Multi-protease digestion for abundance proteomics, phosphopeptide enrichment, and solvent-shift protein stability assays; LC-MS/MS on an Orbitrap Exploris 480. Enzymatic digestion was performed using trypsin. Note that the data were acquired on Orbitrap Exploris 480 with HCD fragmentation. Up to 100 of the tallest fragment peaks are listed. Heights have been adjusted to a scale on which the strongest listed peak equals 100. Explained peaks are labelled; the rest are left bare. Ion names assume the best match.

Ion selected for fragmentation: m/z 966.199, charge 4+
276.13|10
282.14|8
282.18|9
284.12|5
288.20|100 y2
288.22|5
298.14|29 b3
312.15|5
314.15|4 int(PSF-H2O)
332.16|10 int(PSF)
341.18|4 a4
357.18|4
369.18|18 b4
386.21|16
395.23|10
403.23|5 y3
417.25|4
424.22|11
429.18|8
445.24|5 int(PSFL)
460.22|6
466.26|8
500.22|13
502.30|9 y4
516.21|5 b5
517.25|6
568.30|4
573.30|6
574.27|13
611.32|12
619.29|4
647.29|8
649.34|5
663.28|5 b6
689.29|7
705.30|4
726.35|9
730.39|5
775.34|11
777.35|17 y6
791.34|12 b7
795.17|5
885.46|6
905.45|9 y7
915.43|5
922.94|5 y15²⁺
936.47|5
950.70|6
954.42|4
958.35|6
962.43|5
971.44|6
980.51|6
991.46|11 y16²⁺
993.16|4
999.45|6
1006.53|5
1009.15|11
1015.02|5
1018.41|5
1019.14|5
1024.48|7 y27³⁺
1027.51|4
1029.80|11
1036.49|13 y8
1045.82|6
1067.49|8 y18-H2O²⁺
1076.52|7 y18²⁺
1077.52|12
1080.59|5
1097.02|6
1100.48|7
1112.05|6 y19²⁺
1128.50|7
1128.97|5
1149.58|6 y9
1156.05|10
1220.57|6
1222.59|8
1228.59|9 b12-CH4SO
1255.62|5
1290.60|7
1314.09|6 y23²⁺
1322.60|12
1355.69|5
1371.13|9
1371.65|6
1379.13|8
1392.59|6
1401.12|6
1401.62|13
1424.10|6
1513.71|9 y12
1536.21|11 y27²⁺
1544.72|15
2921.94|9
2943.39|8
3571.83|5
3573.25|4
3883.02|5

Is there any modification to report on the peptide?
Yes, the following: oxidation on M5 and carbamidomethylation on C29.

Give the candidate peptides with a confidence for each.
- APEAM[+15.9949]FQPSFLGMESAGIHETTYNSIMKC[+57.0215]DVDIR - probable, 85%
- APEAMFQPSFLGM[+15.9949]ESAGIHETTYNSIMKC[+57.0215]DVDIR - unlikely, 10%
The fragments leave the site open.